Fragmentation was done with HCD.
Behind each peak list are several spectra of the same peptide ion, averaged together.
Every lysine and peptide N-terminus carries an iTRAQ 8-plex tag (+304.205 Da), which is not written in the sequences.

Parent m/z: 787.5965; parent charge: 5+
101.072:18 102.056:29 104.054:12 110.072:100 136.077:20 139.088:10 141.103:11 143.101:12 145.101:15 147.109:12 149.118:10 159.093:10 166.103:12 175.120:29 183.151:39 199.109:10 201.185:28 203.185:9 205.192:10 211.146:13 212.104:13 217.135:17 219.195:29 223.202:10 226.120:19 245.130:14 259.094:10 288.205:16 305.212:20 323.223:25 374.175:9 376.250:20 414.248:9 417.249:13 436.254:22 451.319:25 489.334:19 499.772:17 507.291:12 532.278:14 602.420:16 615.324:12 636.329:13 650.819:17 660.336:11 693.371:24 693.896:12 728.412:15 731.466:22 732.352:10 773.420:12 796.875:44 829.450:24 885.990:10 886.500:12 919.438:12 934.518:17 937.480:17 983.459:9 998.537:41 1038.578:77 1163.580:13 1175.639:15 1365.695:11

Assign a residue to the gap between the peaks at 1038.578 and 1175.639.
They sit 137.061 apart, and that matches histidine (H) (residue mass 137.059).

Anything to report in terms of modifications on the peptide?
Negative.

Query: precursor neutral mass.
The neutral mass is 3932.946 Da, from (m/z − 1.00728) × 5.

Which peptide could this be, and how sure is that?
MAEGPFPEHYEPFETPLGTNPLHPNVISNPAAR (very strong)

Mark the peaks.
175.120 → y1
414.248 → y4
615.324 → y6
728.412 → y7
1038.578 → y10
1175.639 → y11
829.450 → y16^2
885.990 → y17^2
934.518 → y18^2
436.254 → b1
507.291 → b2
636.329 → b3
937.480 → b6
1163.580 → b8
650.819 → b9^2
732.352 → b10^2
796.875 → b11^2
983.459 → b14^2
183.151 → internal PL-CO
199.109 → internal TP
211.146 → internal PL
212.104 → internal NP
217.135 → internal PF-CO
245.130 → internal PF
374.175 → internal FPE
102.056 → imm(E)
104.054 → imm(M)
110.072 → imm(H)
136.077 → imm(Y)
305.212 → tag ion
886.500 → y17^2 isotope

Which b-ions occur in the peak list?
b1, b2, b3, b6, b8, b9, b10, b11 and b14.

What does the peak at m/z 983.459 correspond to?
Ion: b14^2. m/z: 983.459. Corresponds to the first 14 residues (MAEGPFPEHYEPFE), charge 2+.